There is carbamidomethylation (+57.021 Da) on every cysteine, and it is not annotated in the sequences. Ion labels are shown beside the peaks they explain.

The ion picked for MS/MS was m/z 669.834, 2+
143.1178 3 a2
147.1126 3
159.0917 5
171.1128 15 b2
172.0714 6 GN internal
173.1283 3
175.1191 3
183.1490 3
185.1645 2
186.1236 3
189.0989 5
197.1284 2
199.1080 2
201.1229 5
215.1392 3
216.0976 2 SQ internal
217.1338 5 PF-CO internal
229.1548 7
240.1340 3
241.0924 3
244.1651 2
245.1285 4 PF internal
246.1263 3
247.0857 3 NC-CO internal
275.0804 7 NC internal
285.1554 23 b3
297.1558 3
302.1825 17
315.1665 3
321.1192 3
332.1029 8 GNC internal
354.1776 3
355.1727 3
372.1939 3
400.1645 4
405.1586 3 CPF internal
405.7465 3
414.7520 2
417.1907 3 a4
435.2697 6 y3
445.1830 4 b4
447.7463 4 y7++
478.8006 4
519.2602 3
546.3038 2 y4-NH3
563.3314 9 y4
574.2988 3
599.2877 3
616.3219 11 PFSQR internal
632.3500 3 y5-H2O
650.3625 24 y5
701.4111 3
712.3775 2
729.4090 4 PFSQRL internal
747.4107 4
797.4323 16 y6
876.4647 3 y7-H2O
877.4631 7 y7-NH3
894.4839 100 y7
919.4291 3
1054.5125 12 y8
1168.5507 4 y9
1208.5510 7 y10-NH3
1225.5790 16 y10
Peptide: IGNCPFSQRLF [near certain]
Molecular formula: C60H91N17O16S
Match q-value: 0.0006
Specificity: one end was not made by the enzyme
Residues the ladder does not order: R9-F11

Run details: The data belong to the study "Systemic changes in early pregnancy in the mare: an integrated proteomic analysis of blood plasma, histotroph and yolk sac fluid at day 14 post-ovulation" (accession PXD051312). The biological source of the sample is Equus caballus. The digestion used trypsin. Fragmentation = HCD.